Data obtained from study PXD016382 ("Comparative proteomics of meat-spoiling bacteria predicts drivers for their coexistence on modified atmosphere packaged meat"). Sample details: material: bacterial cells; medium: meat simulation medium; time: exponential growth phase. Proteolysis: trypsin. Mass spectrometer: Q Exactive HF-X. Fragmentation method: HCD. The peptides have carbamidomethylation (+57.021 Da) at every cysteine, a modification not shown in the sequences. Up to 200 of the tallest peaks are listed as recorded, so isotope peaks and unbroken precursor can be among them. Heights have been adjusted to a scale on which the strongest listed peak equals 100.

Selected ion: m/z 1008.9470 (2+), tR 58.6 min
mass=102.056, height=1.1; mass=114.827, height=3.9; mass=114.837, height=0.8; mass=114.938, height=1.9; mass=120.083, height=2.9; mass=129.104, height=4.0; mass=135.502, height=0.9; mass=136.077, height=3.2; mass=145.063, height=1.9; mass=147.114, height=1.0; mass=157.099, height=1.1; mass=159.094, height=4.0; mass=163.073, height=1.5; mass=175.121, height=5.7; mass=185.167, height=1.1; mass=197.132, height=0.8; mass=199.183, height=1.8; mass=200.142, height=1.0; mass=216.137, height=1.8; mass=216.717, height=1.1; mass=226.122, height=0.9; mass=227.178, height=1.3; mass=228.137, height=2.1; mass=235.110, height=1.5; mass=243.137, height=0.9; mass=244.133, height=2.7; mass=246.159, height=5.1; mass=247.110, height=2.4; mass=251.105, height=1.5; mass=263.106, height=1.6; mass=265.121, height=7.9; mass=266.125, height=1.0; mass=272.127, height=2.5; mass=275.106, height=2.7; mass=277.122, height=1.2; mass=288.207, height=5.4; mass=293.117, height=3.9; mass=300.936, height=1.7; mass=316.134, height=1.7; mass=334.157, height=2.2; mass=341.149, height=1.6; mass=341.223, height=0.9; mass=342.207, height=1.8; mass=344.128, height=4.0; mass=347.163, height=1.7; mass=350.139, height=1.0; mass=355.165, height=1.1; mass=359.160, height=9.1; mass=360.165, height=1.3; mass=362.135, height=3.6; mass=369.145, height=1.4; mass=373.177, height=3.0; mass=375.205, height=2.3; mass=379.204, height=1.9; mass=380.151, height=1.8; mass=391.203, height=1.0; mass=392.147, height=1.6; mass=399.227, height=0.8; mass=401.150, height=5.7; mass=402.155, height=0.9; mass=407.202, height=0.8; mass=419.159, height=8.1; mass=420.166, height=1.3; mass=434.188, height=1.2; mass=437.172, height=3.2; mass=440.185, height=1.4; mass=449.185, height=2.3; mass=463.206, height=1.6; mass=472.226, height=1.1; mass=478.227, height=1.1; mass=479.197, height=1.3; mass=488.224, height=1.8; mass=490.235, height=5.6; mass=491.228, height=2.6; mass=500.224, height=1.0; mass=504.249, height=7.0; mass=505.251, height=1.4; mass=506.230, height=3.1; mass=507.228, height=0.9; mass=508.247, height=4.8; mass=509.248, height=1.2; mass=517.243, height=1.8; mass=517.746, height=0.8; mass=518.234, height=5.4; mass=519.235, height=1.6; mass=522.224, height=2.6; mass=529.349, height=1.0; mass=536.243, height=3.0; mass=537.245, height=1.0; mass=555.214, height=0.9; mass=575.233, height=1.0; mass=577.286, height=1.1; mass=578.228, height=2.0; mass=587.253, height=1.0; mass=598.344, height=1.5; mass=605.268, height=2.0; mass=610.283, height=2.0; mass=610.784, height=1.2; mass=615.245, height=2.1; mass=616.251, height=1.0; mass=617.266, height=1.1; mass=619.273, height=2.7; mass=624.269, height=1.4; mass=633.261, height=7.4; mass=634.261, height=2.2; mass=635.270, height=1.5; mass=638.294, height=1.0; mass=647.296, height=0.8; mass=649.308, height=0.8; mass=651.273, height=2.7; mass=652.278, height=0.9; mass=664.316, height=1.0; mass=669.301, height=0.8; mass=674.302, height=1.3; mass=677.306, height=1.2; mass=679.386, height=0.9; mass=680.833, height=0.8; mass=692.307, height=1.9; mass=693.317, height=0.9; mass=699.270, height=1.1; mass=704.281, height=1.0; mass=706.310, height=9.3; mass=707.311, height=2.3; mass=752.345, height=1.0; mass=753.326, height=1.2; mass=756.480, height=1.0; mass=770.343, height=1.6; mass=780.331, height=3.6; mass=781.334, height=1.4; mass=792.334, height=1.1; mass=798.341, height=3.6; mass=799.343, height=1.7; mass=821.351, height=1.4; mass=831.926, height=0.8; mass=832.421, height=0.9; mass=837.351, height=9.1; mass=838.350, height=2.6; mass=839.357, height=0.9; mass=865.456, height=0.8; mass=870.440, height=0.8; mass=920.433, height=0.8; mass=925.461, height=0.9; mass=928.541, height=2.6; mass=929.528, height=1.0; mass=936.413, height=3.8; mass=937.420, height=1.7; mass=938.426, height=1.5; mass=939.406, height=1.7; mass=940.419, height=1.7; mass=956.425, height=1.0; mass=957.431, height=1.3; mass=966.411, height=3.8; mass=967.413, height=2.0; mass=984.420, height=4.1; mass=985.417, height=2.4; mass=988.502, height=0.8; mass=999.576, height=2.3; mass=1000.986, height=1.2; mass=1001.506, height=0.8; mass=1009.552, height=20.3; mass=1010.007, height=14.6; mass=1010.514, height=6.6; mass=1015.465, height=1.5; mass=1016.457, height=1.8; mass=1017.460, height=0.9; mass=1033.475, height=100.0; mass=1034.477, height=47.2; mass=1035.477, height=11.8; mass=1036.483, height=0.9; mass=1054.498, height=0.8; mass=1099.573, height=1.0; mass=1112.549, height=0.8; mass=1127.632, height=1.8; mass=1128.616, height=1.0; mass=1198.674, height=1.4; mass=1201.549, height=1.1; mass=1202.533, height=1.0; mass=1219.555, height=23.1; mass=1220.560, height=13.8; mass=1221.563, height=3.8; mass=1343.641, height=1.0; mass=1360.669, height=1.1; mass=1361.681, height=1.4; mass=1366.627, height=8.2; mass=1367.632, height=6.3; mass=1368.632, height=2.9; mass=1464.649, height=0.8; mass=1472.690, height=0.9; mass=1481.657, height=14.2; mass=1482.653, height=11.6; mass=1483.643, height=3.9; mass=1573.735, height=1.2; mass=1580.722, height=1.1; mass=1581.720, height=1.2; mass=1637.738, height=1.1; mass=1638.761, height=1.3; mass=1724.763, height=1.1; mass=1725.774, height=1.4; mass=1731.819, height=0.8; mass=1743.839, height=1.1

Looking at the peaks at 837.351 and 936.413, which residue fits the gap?
Taking the difference yields 99.062, in agreement with valine (V), residue mass 99.068.

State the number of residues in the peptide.
17 residues.

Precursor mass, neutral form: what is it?
(m/z − 1.00728) × 2 = 2015.879 Da.

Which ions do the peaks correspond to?
- y1 +R, 175.121
- y2 +A, 246.159
- y3 +E, 375.205
- y4 +E, 504.249
- y5 +D, 619.273
- y6 +S, 706.310
- y7 +M, 837.351
- y8 +V, 936.413
- y9 +P, 1033.475
- y9++, 517.243
- y10 +W, 1219.555
- y10++, 610.283
- y11 +F, 1366.627
- y12 +D, 1481.657
- y13 +V, 1580.722
- y14 +G, 1637.738
- b2 +EY, 293.117
- b3 +S, 380.151
- b4 +G, 437.172
- b5 +V, 536.243
- b6 +D, 651.273
- b7 +F, 798.341
- b8 +W, 984.420
- y9-H2O, 1015.465
- y9-NH3, 1016.457
- y10-H2O, 1201.549
- y10-NH3, 1202.533
- b2-H2O, 275.106
- b3-H2O, 362.135
- b4-H2O, 419.159
- b5-H2O, 518.234
- b6-H2O, 633.261
- b7-H2O, 780.331
- b8-H2O, 966.411
- a1, 102.056
- a2, 265.121
- a5, 508.247
- a7, 770.343
- a8, 956.425
- internal-GV-CO, 129.104
- internal-SG, 145.063
- internal-GV, 157.099
- internal-PV, 197.132
- internal-SGV-H2O, 226.122
- internal-DF-CO, 235.110
- internal-SGV, 244.133
- internal-YS, 251.105
- internal-DF, 263.106
- internal-GVD, 272.127
- internal-FW, 334.157
- internal-SGVD, 359.160
- internal-DFW, 449.185
- imm F, 120.083
- imm Y, 136.077
- imm W, 159.094
- a2 isotope, 266.125
- internal-SGVD isotope, 360.165
- b4-H2O isotope, 420.166
- y4 isotope, 505.251
- a5 isotope, 509.248
- y9++ isotope, 517.746
- b5-H2O isotope, 519.235
- b5 isotope, 537.245
- y10++ isotope, 610.784
- b6-H2O isotope, 634.261
- b6-H2O 2nd isotope, 635.270
- b6 isotope, 652.278
- y6 isotope, 707.311
- b7-H2O isotope, 781.334
- b7 isotope, 799.343
- y7 isotope, 838.350
- y7 2nd isotope, 839.357
- y8 isotope, 937.420
- y8 2nd isotope, 938.426
- b8-H2O isotope, 967.413
- b8 isotope, 985.417
- y9-NH3 isotope, 1017.460
- y9 isotope, 1034.477
- y9 2nd isotope, 1035.477
- y9 3rd isotope, 1036.483
- y10 isotope, 1220.560
- y10 2nd isotope, 1221.563
- y11 isotope, 1367.632
- y11 2nd isotope, 1368.632
- y12 isotope, 1482.653
- y13 isotope, 1581.720

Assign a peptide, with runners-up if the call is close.
EYSGVDFWPVMSDEEAR
Reliability: confident, 99%
Alternative assignments: n/a

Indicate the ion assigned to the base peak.
Assignment for m/z 1033.475: y9, i.e. the last 9 residues (PVMSDEEAR), charge 1+.

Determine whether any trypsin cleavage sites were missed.
Missed sites: 0.

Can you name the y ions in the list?
y1, y2, y3, y4, y5, y6, y7, y8, y9, y10, y11, y12, y13 and y14.